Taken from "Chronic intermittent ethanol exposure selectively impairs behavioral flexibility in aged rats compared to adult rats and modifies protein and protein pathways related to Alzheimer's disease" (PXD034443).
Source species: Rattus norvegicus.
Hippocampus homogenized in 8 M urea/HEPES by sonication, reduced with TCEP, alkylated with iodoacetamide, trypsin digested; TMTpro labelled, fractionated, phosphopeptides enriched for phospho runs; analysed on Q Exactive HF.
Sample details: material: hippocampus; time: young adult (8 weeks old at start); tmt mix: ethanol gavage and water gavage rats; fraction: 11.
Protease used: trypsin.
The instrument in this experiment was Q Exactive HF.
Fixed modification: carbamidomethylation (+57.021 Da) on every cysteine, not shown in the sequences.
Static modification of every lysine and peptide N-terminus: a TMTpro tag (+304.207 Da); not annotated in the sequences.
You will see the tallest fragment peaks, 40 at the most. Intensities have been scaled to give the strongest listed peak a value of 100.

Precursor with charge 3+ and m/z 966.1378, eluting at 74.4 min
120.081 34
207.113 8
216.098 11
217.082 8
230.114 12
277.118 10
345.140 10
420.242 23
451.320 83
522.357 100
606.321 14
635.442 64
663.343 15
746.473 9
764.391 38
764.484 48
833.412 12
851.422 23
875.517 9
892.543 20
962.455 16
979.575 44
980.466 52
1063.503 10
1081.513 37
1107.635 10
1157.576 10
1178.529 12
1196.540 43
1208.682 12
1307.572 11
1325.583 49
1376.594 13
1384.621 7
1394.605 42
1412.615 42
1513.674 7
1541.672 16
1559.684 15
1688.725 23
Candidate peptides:
- DWGTSETDESFETQSQELAK, 99%
Calculated monoisotopic mass: 2895.3907 Da
Mass error: +0.3 ppm
Matched intensity: 96%
Backbone bonds with an ion: 19 of 19
Species: Rattus norvegicus
Stretches of unproven order: none
Identified fragments: y2 at 522.357 | y1 at 451.320 | y3 at 635.442 | b6 at 980.466 | b9 at 1325.583 | y4 at 764.484 | y6 at 979.575 | b8 at 1196.540 | b10 at 1412.615 | b10-H2O at 1394.605 | b4 at 764.391 | b7 at 1081.513 | immonium F at 120.081 | b1 at 420.242 | b5 at 851.422 | b12 at 1688.725 | y5 at 892.543 | b6-H2O at 962.455 | b11-H2O at 1541.672 | b3 at 663.343 | b11 at 1559.684 | b2 at 606.321 | internal TQ at 230.114 | b5-H2O at 833.412 | b8-H2O at 1178.529 | y8 at 1208.682 | b9-H2O at 1307.572 | internal QS at 216.098 | b7-H2O at 1063.503 | internal SQE at 345.140 | y7 at 1107.635 | internal FE at 277.118 | y5-NH3 at 875.517 | y4-H2O at 746.473 | internal SE at 217.082 | a10 at 1384.621